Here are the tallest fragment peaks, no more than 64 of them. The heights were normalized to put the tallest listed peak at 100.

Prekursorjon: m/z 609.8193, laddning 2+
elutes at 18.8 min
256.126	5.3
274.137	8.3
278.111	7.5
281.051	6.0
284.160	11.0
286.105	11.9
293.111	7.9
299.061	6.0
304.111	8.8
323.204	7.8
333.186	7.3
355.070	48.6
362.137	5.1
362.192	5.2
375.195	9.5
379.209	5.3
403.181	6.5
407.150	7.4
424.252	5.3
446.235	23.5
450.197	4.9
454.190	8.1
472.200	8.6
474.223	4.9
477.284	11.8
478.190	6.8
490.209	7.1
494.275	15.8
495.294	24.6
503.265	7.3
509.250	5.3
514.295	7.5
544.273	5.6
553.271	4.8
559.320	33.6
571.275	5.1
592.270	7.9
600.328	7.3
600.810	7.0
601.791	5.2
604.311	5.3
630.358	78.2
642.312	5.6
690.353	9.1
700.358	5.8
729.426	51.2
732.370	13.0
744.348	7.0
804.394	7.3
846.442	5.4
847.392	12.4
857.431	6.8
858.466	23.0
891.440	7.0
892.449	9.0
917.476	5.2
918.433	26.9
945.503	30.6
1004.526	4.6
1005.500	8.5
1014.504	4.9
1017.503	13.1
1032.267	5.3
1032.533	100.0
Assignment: SVSSEVALAEAR
Certainty: secure
Formula: C50H87N15O20
Theoretical neutral mass: 1217.6252 Da
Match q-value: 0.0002
Protein match: Peptidase, U32 family (MXAN_5839, Q1D047)
Protein positions: 483-494
Neutral mass: 1217.624 Da
Cleavage: one end was not made by the enzyme
Labelled peaks: b3-H2O 256.126; b3 274.137; internal SSE-H2O 286.105; internal SSE 304.111; y3 375.195; internal VSSE 403.181; y4 446.235; b5-H2O 472.200; b5 490.209; y5 559.320; b6-H2O 571.275; prec-H2O++ 600.810; y6 630.358; b7-H2O 642.312; y7 729.426; y8 858.466; y9 945.503; y10 1032.533

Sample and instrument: Sample species: Myxococcus xanthus DK 1622. The study asks how the phosphorylated single-domain response regulator EpsW activates exopolysaccharide biosynthesis in Myxococcus xanthus. It compares whole-cell proteomes of an epsW deletion mutant and wild type, and uses MiniTurbo proximity labelling (mTurbo-EpsW versus an sfGFP-mTurbo control) in wild type, difE and difD difG mutant backgrounds to find EpsW interaction partners. Conditions of this sample: strain: DK1622 background; material: cells. Enzyme used for proteolysis: trypsin. MS/MS on Orbitrap Exploris 480, fragmentation by HCD.